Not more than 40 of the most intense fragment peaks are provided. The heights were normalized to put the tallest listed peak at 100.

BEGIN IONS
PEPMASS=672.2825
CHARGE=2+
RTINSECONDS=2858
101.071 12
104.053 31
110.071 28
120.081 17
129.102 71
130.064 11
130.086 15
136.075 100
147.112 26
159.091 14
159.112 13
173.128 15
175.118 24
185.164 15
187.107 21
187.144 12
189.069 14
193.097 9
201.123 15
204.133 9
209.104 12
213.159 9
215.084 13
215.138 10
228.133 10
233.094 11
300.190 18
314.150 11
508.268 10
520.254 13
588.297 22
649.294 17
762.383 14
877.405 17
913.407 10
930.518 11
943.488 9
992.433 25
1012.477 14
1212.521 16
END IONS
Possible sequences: {"MGYDDLEC(cam)NVK": "99%"}
Modified residues: carbamidomethylation on C8; Chemical formula: C55H86N14O21S2; Error: -2.2 ppm; Intensity explained: 48%; Bond coverage: 8 of 10; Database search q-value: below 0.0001; Protein match: Uncharacterized protein (A0A7M7QY84); Neutral mass: 1342.550 Da; Residues whose order the peaks leave open: C8-V10
Assignments: {"imm. M": 104.053, "y1-H2O": 129.102, "y1-NH3": 130.086, "imm. Y": 136.075, "y1": 147.112, "b2": 189.069, "y4": 520.254, "y5": 649.294, "y6": 762.383, "y7": 877.405, "y8": 992.433, "y10": 1212.521}

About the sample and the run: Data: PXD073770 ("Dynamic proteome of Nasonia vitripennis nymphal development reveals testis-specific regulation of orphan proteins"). Taxonomy: Nasonia vitripennis. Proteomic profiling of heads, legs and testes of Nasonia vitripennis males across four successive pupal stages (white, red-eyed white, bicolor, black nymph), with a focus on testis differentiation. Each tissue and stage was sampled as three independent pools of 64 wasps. Protease used: trypsin. Data were collected on Q Exactive HF.